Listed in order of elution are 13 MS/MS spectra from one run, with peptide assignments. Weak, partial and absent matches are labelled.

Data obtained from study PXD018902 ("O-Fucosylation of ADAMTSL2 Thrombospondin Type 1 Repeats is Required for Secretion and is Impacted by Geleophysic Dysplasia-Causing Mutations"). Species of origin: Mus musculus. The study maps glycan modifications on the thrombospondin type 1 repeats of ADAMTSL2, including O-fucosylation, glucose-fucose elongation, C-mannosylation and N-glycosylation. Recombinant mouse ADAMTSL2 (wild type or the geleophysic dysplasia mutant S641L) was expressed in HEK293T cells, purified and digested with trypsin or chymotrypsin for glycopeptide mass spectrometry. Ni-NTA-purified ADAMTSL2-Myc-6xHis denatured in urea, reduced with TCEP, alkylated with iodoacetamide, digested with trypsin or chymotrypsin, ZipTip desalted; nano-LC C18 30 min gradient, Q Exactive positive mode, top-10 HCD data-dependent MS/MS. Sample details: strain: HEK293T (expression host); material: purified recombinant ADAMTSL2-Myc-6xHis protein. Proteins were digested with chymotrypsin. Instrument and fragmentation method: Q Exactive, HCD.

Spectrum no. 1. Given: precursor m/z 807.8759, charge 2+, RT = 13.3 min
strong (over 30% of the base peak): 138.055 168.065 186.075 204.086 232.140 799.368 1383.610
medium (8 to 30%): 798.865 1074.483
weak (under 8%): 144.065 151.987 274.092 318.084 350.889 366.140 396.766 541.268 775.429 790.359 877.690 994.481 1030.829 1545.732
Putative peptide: QLC(+57.02)RVQEC(+57.02)PPDGR (0.60)
Observed mass: 1613.737 Da
Peak assignments: 232.14 = y2; 541.27 = y5; 798.87 = precursor-H2O^2; 799.37 = precursor-NH3^2; 1074.48 = b8; 1383.61 = b11

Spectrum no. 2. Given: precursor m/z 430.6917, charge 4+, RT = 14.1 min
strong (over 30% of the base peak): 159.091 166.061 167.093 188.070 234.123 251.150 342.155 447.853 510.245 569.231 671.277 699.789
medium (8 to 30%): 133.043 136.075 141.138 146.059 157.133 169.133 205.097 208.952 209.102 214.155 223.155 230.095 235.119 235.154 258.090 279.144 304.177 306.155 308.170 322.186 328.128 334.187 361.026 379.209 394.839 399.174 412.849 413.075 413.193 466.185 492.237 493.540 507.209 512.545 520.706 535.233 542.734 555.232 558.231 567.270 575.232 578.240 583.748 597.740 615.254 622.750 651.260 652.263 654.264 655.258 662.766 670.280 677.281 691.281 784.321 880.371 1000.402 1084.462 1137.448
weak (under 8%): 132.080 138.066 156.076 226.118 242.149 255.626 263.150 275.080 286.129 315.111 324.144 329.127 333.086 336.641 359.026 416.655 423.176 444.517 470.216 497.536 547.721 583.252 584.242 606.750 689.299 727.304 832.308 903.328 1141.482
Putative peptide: (+57.02)-AIHPC(+57.02)GDKNC(+57.02)PAHW (0.50); else AIHPC(+57.02)GDK(+57.02)NC(+57.02)PAHW (0.15); else AIH(+57.02)PC(+57.02)GDKNC(+57.02)PAHW (0.05); else AIHPC(+57.02)GD(+57.02)KNC(+57.02)PAHW (0.05)
Too few site-determining ions to place the modification firmly.
Observed mass: 1718.738 Da
Peak assignments under the best match: 133.04 = imm(C(cam)); 159.09 = imm(W); 205.10 = y1; 214.16 = a2; 242.15 = b2; 255.63 = y4^2; 306.16 = internal PAH; 315.11 = internal PC(+57.02)G; 324.14 = y2-H2O; 329.13 = internal C(+57.02)PA; 333.09 = internal C(+57.02)GD; 342.16 = y2; 379.21 = b3; 413.19 = y3; 447.85 = y11^3; 466.19 = internal C(+57.02)PAH; 492.24 = y4-H2O; 493.54 = y12^3; 510.25 = y4; 542.73 = y9^2; 558.23 = internal PC(+57.02)GDK; 622.75 = y10^2; 662.77 = y11-NH3^2; 670.28 = y5; 671.28 = y11^2; 784.32 = y6; 1084.46 = y9

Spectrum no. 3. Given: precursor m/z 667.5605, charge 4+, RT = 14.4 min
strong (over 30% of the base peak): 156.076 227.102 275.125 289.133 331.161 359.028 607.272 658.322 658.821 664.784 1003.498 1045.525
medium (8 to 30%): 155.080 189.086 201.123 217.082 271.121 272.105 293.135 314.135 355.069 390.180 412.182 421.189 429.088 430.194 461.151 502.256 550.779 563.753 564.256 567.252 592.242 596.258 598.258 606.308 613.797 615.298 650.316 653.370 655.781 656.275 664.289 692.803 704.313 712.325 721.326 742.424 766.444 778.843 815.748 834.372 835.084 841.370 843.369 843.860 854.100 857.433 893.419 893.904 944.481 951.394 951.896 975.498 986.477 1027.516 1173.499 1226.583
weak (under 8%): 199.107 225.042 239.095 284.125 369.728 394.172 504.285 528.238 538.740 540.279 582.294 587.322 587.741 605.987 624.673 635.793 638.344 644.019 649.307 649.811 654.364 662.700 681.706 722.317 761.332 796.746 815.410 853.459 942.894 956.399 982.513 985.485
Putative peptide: unknown
Observed mass: 2666.213 Da

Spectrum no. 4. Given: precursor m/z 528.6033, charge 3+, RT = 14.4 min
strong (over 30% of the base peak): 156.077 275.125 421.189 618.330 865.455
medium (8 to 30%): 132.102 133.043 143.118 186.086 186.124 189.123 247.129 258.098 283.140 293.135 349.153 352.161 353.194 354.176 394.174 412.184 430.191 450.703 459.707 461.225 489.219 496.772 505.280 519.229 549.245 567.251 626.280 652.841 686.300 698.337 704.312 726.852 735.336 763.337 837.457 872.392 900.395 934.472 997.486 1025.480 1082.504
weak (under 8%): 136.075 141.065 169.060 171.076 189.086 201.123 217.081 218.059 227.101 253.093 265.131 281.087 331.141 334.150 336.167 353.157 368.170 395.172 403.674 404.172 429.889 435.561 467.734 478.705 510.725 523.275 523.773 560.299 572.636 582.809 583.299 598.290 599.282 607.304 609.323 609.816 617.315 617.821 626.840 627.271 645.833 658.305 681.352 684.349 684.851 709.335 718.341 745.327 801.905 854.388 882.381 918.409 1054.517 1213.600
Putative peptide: ANGKPQIRSGPEC(+57.02)GL (0.90)
Monoisotopic mass: 1582.7886 Da
Observed mass: 1582.788 Da
Peak assignments: 132.10 = y1; 133.04 = imm(C(cam)); 169.06 = b2-NH3; 186.09 = b2; 189.12 = y2; 331.14 = y3-H2O; 349.15 = y3; 353.19 = b4-H2O; 354.18 = b4-NH3; 496.77 = b10-NH3^2; 505.28 = b10^2; 598.29 = y11-H2O^2; 607.30 = y11^2; 609.32 = b12-H2O^2; 609.82 = b12-NH3^2; 618.33 = b12^2; 698.34 = b13^2; 718.34 = b14-NH3^2; 726.85 = b14^2; 1213.60 = y11

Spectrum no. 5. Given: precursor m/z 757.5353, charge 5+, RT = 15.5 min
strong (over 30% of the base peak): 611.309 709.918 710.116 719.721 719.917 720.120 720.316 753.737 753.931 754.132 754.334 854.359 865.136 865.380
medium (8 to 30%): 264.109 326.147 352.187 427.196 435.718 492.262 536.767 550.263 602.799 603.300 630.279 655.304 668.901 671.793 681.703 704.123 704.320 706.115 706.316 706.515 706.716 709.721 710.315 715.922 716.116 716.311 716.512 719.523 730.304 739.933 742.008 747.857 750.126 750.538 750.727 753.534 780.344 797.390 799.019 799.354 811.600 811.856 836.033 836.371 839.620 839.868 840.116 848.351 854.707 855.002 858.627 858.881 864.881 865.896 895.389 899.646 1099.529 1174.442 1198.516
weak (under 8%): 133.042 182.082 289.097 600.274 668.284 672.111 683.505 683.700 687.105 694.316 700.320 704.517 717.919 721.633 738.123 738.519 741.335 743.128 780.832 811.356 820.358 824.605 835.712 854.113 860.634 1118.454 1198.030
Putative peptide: STHTLDKC(+57.02)GVC(+57.02)QGDGSSC(+57.02)THVTGN(+0.98)YRKGNNHLGY as its M+2 isotope (0.75); else STHTLDKC(+57.02)GVC(+57.02)QGDGSSC(+57.02)THVTGNYRKGN(+0.98)NHLGY as its M+2 isotope (0.10)
Observed mass: 3782.640 Da (M+2 peak)
Peak assignments under the best match: 133.04 = imm(C(cam)); 182.08 = y1; 326.15 = b3; 352.19 = y3; 427.20 = b4; 550.26 = b10^2; 602.80 = y10-NH3^2; 603.30 = y5; 611.31 = y10^2; 630.28 = b11^2; 655.30 = b6; 694.32 = b12^2; 719.52 = y32^5; 719.72 = y32^5+i; 719.92 = y32^5+2i; 720.12 = y32^5+3i; 730.30 = b20^3; 747.86 = y13^2; 753.53 = precursor-H2O^5; 753.74 = precursor-NH3^5; 753.93 = precursor-NH3^5+i; 754.13 = precursor-NH3^5+2i; 754.33 = precursor-NH3^5+3i; 780.34 = b14^2; 797.39 = y14^2; 799.02 = y22^3; 799.35 = y22^3+i; 854.36 = b24^3; 1099.53 = b10; 1198.03 = y22^2; 1198.52 = y32^3

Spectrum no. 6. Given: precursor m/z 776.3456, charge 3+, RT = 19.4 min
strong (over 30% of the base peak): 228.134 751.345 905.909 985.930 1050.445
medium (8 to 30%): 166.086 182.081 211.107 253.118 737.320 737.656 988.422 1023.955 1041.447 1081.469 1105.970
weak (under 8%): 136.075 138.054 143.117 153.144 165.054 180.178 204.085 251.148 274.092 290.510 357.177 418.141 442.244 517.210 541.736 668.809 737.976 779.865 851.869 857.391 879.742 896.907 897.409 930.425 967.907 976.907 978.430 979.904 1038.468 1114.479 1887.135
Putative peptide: VQEC(+57.02)PPDGRSFREEQC(+57.02)VSF (0.99)
Monoisotopic mass: 2326.0107 Da
Observed mass: 2326.015 Da
Peak assignments: 166.09 = y1; 211.11 = b2-NH3; 228.13 = b2; 253.12 = y2; 357.18 = b3; 418.14 = internal QEC(+57.02); 517.21 = b4; 751.35 = y12^2; 779.87 = b13^2; 857.39 = y14^2; 896.91 = y15-H2O^2; 897.41 = y15-NH3^2; 905.91 = y15^2; 976.91 = y16-H2O^2; 979.90 = b16-NH3^2; 985.93 = y16^2; 988.42 = b16^2; 1041.45 = y17-H2O^2; 1050.45 = y17^2; 1081.47 = b18^2; 1105.97 = y18-NH3^2; 1114.48 = y18^2

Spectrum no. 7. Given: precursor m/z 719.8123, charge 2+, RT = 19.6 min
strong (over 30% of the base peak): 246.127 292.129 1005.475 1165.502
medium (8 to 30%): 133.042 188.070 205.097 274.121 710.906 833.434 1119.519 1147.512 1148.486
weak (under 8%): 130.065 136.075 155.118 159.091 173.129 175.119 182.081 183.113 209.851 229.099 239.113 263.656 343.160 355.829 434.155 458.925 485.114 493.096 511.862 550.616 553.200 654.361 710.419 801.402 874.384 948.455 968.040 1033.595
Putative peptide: C(+57.02)IC(+57.02)GN(+0.98)GRQTVSW (0.98)
Monoisotopic mass: 1437.6129 Da
Observed mass: 1437.610 Da
Peak assignments: 133.04 = a1; 159.09 = imm(W); 205.10 = y1; 246.13 = a2; 274.12 = b2; 292.13 = y2; 434.16 = b3; 833.43 = y7; 948.46 = y8; 1005.48 = y9; 1147.51 = b10; 1148.49 = y10-NH3; 1165.50 = y10

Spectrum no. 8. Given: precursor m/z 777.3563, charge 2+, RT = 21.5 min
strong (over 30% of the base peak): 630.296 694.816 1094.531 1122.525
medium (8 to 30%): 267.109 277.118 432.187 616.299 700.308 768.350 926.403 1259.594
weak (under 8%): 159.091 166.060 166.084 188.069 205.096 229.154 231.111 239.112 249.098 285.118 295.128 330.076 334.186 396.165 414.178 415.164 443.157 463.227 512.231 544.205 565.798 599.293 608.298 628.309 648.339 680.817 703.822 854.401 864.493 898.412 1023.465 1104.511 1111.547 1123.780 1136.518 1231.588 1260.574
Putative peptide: C(+39.99)DALTRPEPVHEF (0.75)
Observed mass: 1552.698 Da
Peak assignments: 166.08 = y1; 239.11 = internal HE-CO; 249.10 = internal HE-H2O; 267.11 = internal HE; 277.12 = y2-H2O; 295.13 = y2; 330.08 = b3; 334.19 = internal PVH; 414.18 = y3-H2O; 415.16 = a4; 432.19 = y3; 443.16 = b4; 463.23 = internal EPVH; 512.23 = b9^2; 544.21 = b5; 628.31 = y5; 630.30 = b11^2; 648.34 = y11^2; 694.82 = b12^2; 700.31 = b6; 768.35 = precursor-H2O^2; 854.40 = y7; 898.41 = a8; 926.40 = b8; 1023.47 = b9; 1094.53 = y9-NH3; 1104.51 = b10-H2O; 1111.55 = y9; 1122.53 = b10; 1231.59 = a11; 1259.59 = b11

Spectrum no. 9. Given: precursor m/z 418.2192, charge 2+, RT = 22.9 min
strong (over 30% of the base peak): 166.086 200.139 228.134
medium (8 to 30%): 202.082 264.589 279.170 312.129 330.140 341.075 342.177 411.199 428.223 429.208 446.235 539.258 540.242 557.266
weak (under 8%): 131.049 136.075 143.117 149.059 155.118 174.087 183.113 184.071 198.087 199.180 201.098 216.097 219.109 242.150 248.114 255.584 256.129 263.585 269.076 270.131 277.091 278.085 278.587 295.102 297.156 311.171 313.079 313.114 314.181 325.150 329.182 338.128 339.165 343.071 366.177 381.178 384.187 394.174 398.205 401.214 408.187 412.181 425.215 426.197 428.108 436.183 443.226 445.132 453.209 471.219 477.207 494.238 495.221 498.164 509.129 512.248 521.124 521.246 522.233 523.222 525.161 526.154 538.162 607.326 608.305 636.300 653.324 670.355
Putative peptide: (+57.02)-GLNSQLF (0.70)
Observed mass: 834.424 Da
Peak assignments: 166.09 = y1; 174.09 = internal NS-CO; 184.07 = internal NS-H2O; 198.09 = internal SQ-H2O; 200.14 = a2; 202.08 = internal NS; 216.10 = internal SQ; 228.13 = b2; 242.15 = internal QL; 279.17 = y2; 311.17 = internal SQL-H2O; 312.13 = internal NSQ-H2O; 314.18 = a3; 325.15 = b3-NH3; 329.18 = internal SQL; 330.14 = internal NSQ; 342.18 = b3; 401.21 = a4; 411.20 = b4-H2O; 412.18 = b4-NH3; 429.21 = b4; 443.23 = internal LNSQ; 539.26 = b5-H2O; 540.24 = b5-NH3; 557.27 = b5; 608.31 = y5; 653.32 = b6-NH3; 670.36 = b6

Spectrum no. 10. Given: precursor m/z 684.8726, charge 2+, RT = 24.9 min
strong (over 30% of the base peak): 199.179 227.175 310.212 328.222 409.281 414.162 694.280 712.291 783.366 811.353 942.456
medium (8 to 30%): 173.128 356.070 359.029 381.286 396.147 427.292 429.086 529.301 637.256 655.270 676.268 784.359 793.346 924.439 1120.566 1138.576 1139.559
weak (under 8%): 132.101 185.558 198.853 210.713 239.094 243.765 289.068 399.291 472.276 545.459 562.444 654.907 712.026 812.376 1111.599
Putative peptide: LITVPGGSDGPSGVL (0.99)
Monoisotopic mass: 1367.7296 Da
Observed mass: 1367.731 Da
Peak assignments: 132.10 = y1; 199.18 = a2; 227.18 = b2; 310.21 = b3-H2O; 328.22 = b3; 409.28 = b4-H2O; 414.16 = internal PGGSD; 427.29 = b4; 472.28 = y5; 529.30 = y6; 924.44 = y11-H2O; 942.46 = y11; 1120.57 = b13-H2O; 1138.58 = b13

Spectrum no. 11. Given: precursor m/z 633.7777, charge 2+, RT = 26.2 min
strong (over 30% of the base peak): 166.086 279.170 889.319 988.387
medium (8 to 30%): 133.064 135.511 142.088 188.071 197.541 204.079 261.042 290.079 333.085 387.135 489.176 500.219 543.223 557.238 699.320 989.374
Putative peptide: C(+57.02)EPIGC(+57.02)DGVLF (0.99)
Monoisotopic mass: 1265.5420 Da
Observed mass: 1265.541 Da
Peak assignments: 166.09 = y1; 279.17 = y2; 290.08 = b2; 333.09 = internal GC(+57.02)D; 387.14 = b3; 500.22 = b4; 543.22 = internal PIGC(+57.02)D; 557.24 = b5; 889.32 = b8; 988.39 = b9

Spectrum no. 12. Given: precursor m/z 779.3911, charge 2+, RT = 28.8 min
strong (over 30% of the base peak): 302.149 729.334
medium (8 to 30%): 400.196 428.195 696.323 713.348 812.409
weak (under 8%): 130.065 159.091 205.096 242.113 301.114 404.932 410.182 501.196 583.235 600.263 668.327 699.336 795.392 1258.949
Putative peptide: VTGDFVLPSGPWPW (0.60)
Observed mass: 1556.768 Da
Peak assignments: 159.09 = imm(W); 205.10 = y1; 242.11 = internal PSG; 302.15 = y2; 428.20 = internal SGPW; 729.33 = y6

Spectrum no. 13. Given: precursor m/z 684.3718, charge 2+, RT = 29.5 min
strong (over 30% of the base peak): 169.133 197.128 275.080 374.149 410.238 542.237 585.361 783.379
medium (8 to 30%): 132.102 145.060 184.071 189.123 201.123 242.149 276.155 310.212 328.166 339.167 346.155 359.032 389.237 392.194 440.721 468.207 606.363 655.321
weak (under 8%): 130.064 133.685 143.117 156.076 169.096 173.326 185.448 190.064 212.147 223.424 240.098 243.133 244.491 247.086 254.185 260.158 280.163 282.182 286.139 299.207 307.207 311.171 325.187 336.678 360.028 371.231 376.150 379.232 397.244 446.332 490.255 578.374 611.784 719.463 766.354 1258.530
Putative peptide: (+57.02)-C(+57.02)GVPAIQPVLSGL (0.70)
Observed mass: 1366.729 Da
Peak assignments: 132.10 = y1; 145.06 = internal SG; 169.10 = internal PA; 169.13 = internal VP-CO; 189.12 = y2; 190.06 = a1; 197.13 = internal VP; 201.12 = internal LS; 242.15 = internal IQ; 247.09 = a2; 275.08 = b2; 276.16 = y3; 282.18 = internal PAI; 310.21 = internal PVL; 325.19 = internal QPV; 346.16 = a3; 371.23 = y4-H2O; 374.15 = b3; 389.24 = y4; 397.24 = internal PVLS; 410.24 = internal PAIQ; 542.24 = b5; 585.36 = y6; 606.36 = internal PAIQPV; 655.32 = b6; 766.35 = b7-NH3; 783.38 = b7